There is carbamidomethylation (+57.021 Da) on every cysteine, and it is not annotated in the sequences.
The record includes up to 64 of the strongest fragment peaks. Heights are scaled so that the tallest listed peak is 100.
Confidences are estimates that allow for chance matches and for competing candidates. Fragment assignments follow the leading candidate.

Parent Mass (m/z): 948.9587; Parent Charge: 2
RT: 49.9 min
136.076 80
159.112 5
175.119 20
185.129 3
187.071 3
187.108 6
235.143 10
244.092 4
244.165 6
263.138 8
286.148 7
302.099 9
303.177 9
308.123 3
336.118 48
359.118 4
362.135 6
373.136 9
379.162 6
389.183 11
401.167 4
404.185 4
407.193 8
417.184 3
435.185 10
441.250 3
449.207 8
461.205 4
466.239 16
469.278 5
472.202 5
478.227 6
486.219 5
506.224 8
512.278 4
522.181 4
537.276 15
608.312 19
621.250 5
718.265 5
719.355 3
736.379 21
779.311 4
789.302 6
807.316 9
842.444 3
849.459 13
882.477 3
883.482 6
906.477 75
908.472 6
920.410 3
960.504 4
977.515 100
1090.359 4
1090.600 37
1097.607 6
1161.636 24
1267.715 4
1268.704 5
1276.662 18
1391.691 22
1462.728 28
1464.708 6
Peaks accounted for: y1 at 175.119, y2 at 303.177, y3 at 466.239, y4 at 537.276, y5 at 608.312, y6 at 736.379, y7 at 849.459, y8 at 906.477, y9 at 977.515, y10 at 1090.600, y11 at 1161.636, y12 at 1276.662, y13 at 1391.691, y14 at 1462.728, b3 at 336.118, b4 at 435.185, b5 at 506.224, b6 at 621.250, b8 at 807.316, y2-NH3 at 286.148, b7-H2O at 718.265, b8-H2O at 789.302, a3 at 308.123, a4 at 407.193, a5 at 478.227, internal AI at 185.129, internal AD at 187.071, internal YV-CO at 235.143, internal YV at 263.138, internal ADD at 302.099, internal ADDA at 373.136, internal VADD at 401.167, immonium Y at 136.076
Top hit: GDYVADDAIAGLQAAYQR
Match confidence: almost certain
Runners-up: -
Error: +0.8 ppm
Neutral mass: 1895.903 Da
Residues the ladder does not order: G1-Y3

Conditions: The digesting enzyme was trypsin. Which instrument and fragmentation? Q Exactive and HCD.